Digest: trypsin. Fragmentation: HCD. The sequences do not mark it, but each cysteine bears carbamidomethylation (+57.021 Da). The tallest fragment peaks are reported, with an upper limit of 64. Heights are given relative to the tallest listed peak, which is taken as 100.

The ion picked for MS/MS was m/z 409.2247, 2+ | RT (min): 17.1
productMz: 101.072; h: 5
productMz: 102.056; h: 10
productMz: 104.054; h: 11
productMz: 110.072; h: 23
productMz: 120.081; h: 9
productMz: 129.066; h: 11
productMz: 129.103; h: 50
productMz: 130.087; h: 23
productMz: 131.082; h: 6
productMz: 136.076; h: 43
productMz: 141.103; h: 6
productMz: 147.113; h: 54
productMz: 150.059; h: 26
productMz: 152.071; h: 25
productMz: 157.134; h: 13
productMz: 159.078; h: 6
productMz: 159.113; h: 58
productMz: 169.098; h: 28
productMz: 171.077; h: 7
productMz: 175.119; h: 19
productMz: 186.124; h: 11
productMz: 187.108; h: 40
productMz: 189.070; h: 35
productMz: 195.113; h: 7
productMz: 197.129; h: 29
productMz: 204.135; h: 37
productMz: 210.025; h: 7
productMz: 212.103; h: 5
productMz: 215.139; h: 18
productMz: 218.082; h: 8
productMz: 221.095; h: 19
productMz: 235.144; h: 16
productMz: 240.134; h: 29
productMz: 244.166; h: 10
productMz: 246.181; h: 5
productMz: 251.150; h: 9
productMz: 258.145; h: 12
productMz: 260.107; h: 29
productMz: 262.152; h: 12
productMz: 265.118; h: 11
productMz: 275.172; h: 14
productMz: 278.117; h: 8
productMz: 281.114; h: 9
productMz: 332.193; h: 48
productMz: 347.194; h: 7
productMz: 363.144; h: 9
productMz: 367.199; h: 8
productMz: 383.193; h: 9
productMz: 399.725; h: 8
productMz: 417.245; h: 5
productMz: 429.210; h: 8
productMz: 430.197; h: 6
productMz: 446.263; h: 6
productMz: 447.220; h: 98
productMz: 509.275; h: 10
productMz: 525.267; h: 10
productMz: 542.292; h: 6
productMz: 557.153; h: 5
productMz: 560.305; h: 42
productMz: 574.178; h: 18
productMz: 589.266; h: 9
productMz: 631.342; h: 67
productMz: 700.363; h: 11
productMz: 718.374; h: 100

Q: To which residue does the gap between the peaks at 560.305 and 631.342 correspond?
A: It works out to 71.037, which fits alanine (A) (residue mass 71.037).

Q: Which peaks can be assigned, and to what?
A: 147.113 [y1 +K], 204.135 [y2 +G], 275.172 [y3 +A], 332.193 [y4 +G], 447.220 [y5 +N[Deamidated]], 560.305 [y6 +I], 631.342 [y7 +A], 718.374 [y8 +S], 187.108 [b2 +VS], 258.145 [b3 +A], 129.103 [y1-H2O], 130.087 [y1-NH3], 186.124 [y2-H2O], 430.197 [y5-NH3], 700.363 [y8-H2O], 169.098 [b2-H2O], 240.134 [b3-H2O], 525.267 [b6-H2O], 159.113 [a2], 101.072 [int GA-CO], 129.066 [int GA], 131.082 [int SA-CO], 159.078 [int SA]

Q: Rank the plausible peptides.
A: VSAIN[Deamidated]GAGK
Chance of being right: 0.99

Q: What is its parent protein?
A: Titin (TTN, Q8WZ42), residues 29255 to 29263.